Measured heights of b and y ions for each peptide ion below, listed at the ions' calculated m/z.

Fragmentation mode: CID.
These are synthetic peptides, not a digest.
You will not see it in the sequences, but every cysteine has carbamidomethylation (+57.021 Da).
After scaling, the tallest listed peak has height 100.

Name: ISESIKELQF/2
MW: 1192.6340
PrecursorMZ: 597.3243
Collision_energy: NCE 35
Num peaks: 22
201.12 7 b2+
294.14 13 y2+
330.17 3 b3+
389.23 1 y6++
407.23 3 y3+
417.20 7 b4+
432.74 2 y7++
450.76 4 b8++
497.27 11 y8++
514.78 100 b9++
530.28 26 b5+
536.27 5 y4+
540.78 5 y9++
658.38 4 b6+
664.37 34 y5+
777.45 11 y6+
787.42 9 b7+
864.48 19 y7+
900.50 44 b8+
993.53 16 y8+
1028.56 44 b9+
1080.56 7 y9+

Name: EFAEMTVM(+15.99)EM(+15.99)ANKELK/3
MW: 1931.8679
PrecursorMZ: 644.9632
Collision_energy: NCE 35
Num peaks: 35
195.12 1 y3++
259.17 3 y4++
260.20 3 y2+
277.12 2 b2+
316.19 1 y5++
348.16 1 b3+
389.24 2 y3+
425.23 2 y7++
477.20 2 b4+
517.33 5 y4+
563.27 10 y9++
608.24 12 b5+
612.80 35 y10++
631.38 11 y5+
663.33 47 y11++
702.41 5 y6+
709.29 4 b6+
728.85 100 y12++
772.83 8 b13++
793.37 36 y13++
808.35 4 b7+
828.89 17 y14++
837.35 5 b14++
849.45 6 y7+
893.89 5 b15++
902.42 5 y15++
955.39 4 b8+
978.49 3 y8+
1084.43 1 b9+
1125.53 1 y9+
1224.60 1 y10+
1231.47 1 b10+
1302.51 1 b11+
1325.64 1 y11+
1456.68 1 y12+

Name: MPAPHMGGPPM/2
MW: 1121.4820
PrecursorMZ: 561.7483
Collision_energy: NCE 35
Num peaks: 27
229.10 4 b2+
247.11 20 y2+
267.63 2 b5++
300.14 13 b3+
333.15 1 b6++
344.16 29 y3+
363.66 1 y7++
390.17 5 b8++
397.19 4 b4+
401.19 11 y4+
412.18 4 y8++
438.70 23 b9++
447.70 9 y9++
458.21 11 y5+
487.22 100 b10++
496.23 57 y10++
534.25 27 b5+
589.25 12 y6+
665.29 14 b6+
722.31 4 b7+
726.31 4 y7+
779.33 18 b8+
823.36 25 y8+
876.39 18 b9+
894.40 13 y9+
973.44 3 b10+
991.45 18 y10+

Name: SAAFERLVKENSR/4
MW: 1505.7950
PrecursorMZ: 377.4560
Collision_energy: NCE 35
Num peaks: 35
159.08 5 b2+
175.12 1 y1+
188.60 1 y3++
230.11 1 b3+
253.12 1 y4++
262.15 1 y2+
282.50 1 y7+++
317.17 1 y5++
331.67 1 b6++
334.53 1 y8+++
334.86 1 b9+++
366.70 1 y6++
376.19 1 y3+
377.88 1 b10+++
415.89 1 b11+++
423.25 1 y7++
437.74 4 b8++
444.90 1 b12+++
450.25 100 y11+++
473.93 12 y12+++
501.30 1 y8++
505.24 1 y4+
506.22 1 b5+
565.82 1 y9++
566.31 1 b10++
623.33 1 b11++
633.33 1 y5+
639.35 1 y10++
662.33 1 b6+
674.87 1 y11++
710.39 1 y12++
732.40 1 y6+
775.41 1 b7+
845.48 1 y7+
874.48 1 b8+

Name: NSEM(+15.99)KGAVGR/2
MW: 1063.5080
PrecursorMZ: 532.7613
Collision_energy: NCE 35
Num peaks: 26
175.12 13 y1+
202.08 11 b2+
230.14 1 y5++
232.14 23 y2+
294.18 3 y6++
303.63 3 b5++
331.12 33 b3+
331.21 33 y3+
332.14 7 b6++
367.70 31 y7++
402.25 25 y4+
417.19 6 b8++
432.22 25 y8++
445.71 12 b9++
459.27 100 y5+
475.74 47 y9++
478.16 18 b4+
587.36 35 y6+
606.26 6 b5+
663.28 7 b6+
734.31 47 b7+
734.40 47 y7+
833.38 11 b8+
863.44 11 y8+
890.40 8 b9+
950.47 2 y9+

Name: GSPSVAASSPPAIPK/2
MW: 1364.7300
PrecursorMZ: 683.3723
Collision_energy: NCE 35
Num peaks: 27
242.11 1 b3+
244.17 37 y2+
329.15 1 b4+
355.22 1 y7++
357.25 8 y3+
428.21 8 b5+
428.29 8 y4+
499.25 8 b6+
519.30 1 y11++
525.34 3 y5+
570.29 12 b7+
611.35 34 y13++
622.39 83 y6+
654.86 1 y14++
657.32 17 b8+
709.42 38 y7+
744.35 37 b9+
796.46 32 y8+
841.41 1 b10+
867.49 23 y9+
938.46 34 b11+
938.53 34 y10+
1009.49 13 b12+
1037.60 2 y11+
1122.58 100 b13+
1124.63 2 y12+
1219.63 1 b14+

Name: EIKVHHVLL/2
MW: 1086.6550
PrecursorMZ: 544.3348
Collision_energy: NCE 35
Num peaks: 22
241.16 1 y4++
243.13 2 b2+
245.19 16 y2+
304.18 1 b5++
344.25 3 y3+
359.22 2 y6++
371.23 3 b3+
372.71 2 b6++
422.25 15 b7++
423.27 13 y7++
470.30 100 b4+
478.79 52 b8++
479.81 18 y8++
481.31 12 y4+
607.36 8 b5+
618.37 9 y5+
717.44 6 y6+
744.42 4 b6+
843.48 13 b7+
845.54 4 y7+
956.57 1 b8+
958.62 1 y8+

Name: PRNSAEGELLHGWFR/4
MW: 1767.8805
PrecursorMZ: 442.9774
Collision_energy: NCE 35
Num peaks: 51
127.58 1 b2++
175.12 2 y1+
184.61 2 b3++
228.12 10 b4++
254.64 11 y3++
263.64 21 b5++
272.48 1 y6+++
310.18 3 y7+++
322.19 2 y2+
328.16 29 b6++
351.68 14 y5++
353.19 1 y8+++
356.67 3 b7++
368.20 7 b3+
372.20 5 y9+++
402.21 8 b11+++
408.22 12 y6++
415.21 6 y10+++
421.19 10 b8++
421.21 10 b12+++
455.24 12 b4+
464.76 13 y7++
467.90 1 y12+++
477.74 5 b9++
483.24 1 b13+++
505.92 2 y13+++
508.27 3 y3+
526.27 18 b5+
529.28 11 y8++
532.26 2 b14+++
534.28 2 b10++
557.79 65 y9++
557.95 65 y14+++
565.29 15 y4+
602.81 1 b11++
622.31 100 y10++
631.32 1 b12++
655.32 4 b6+
657.83 4 y11++
701.35 1 y12++
702.35 8 y5+
712.34 1 b7+
724.36 1 b13++
758.37 1 y13++
815.43 1 y6+
836.42 1 y14++
841.38 1 b8+
928.52 1 y7+
954.46 1 b9+
1067.55 1 b10+
1243.62 1 y10+